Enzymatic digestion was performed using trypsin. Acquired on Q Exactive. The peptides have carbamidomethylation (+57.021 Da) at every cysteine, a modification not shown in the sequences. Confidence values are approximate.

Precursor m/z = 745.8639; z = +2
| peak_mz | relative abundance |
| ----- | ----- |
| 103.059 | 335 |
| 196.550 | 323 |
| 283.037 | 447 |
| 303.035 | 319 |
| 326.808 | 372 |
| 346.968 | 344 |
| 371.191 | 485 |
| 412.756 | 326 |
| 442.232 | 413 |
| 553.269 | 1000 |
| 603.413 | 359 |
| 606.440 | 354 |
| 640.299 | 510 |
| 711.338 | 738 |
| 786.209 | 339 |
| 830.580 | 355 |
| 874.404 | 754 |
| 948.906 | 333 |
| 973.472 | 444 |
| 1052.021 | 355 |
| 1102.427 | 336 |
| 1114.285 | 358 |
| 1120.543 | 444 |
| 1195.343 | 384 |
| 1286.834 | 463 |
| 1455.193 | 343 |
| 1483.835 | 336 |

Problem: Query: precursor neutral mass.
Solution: Result 1489.713 Da; calc: (m/z − 1.00728) × 2.

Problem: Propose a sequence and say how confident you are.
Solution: IEQFVYASPHDGK
Estimated confidence: confident
Also possible: -

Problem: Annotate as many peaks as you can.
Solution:
y5 553.27
y8 874.40
y7 711.34
y6 640.30
b3 371.19
y10 1120.54
y9 973.47

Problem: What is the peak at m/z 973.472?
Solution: m/z: 973.472 | Ion: y9 | Description: the last 9 residues (VYASPHDGK), charge 1+

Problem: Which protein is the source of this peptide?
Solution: Serine--tRNA ligase, cytoplasmic (SARS1, A0A671UBC4), residues 366 to 378.

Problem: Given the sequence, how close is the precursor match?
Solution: The calculated value is m/z 745.8673, and the resulting error is -4.6 ppm.

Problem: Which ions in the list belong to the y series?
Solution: y5, y6, y7, y8, y9 and y10.